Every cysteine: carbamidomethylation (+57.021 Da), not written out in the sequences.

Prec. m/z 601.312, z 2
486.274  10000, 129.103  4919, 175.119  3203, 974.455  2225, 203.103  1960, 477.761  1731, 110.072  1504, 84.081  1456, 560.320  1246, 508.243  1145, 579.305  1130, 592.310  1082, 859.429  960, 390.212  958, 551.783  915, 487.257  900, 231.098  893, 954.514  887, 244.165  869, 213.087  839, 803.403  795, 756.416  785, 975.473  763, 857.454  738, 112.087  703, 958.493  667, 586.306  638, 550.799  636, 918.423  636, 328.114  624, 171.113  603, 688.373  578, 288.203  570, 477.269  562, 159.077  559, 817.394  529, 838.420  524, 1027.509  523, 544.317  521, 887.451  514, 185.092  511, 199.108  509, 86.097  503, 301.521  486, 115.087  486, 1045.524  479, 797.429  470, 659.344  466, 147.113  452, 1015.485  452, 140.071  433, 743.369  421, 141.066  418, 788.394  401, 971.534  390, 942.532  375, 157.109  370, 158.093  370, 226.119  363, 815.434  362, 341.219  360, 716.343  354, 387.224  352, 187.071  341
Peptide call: LDRTGAEFHR
Certainty: 95%
Mods: none
Calculated mass: 1200.6000 Da
Bonds covered: 5 of 9
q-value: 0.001
Protein match: Elongation factor G (fusA, A0ABY6IAE1)
Protein positions: 142-151
Interpreted peaks: immonium L/I = 86.097; immonium H = 110.072; immonium R-NH3 = 112.087; y1-H2O = 157.109; y1-NH3 = 158.093; y1 = 175.119; b4 = 486.274; y8^2 = 487.257; prec-H2O^2 = 592.310; y6 = 716.343; b7 = 743.369; y7 = 817.394; b9 = 1027.509
Likely interfering peptide: ADPDDQGIASGR (2+), giving b2 = 187.071; y4 = 390.212; y6 = 560.320; y7 = 688.373; y8 = 803.403; y9 = 918.423; y10 = 1015.485

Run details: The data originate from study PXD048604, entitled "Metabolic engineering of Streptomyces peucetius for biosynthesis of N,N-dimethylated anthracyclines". Organism of origin: Streptomyces peucetius subsp. caesius. The peptides come from proteins digested with trypsin. Spectra from Q Exactive HF, fragmentation method HCD.